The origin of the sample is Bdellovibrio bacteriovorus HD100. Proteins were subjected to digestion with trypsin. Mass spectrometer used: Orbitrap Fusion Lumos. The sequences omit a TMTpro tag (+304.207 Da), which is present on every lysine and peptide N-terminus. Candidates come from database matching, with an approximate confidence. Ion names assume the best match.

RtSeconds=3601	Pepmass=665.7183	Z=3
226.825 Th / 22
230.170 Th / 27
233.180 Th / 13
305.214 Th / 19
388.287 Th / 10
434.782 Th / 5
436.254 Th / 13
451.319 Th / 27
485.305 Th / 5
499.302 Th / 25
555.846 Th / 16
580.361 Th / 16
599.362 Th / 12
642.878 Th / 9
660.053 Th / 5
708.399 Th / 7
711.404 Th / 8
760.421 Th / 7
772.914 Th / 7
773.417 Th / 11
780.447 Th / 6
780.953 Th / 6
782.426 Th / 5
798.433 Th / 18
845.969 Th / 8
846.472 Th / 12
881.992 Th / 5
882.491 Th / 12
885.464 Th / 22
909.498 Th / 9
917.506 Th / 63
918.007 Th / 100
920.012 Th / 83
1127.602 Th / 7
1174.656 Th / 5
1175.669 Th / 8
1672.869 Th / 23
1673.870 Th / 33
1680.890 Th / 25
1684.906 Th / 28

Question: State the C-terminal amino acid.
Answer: Lysine, written K.

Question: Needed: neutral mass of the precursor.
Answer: 1994.133 Da, where the mass equals 3 times (m/z − 1.00728).

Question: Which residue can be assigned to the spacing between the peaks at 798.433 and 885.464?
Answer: The separation is 87.031, consistent with serine (S) at residue mass 87.032.

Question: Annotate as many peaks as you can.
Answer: y1 = 451.319 | y2 = 580.361 | y3 = 711.404 | y4 = 798.433 | y5 = 885.464 | y7 = 1127.602 | y8++ = 780.447 | b1 = 436.254 | b2++ = 434.782 | b3++ = 499.302 | b4++ = 555.846 | b5++ = 599.362 | b6++ = 642.878 | b7++ = 708.399 | b8++ = 772.914 | cleaved tag = 305.214 | b8++ M+1 = 773.417 | y8++ M+1 = 780.953

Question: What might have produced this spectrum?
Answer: MKELSSMEK
Confidence: 99%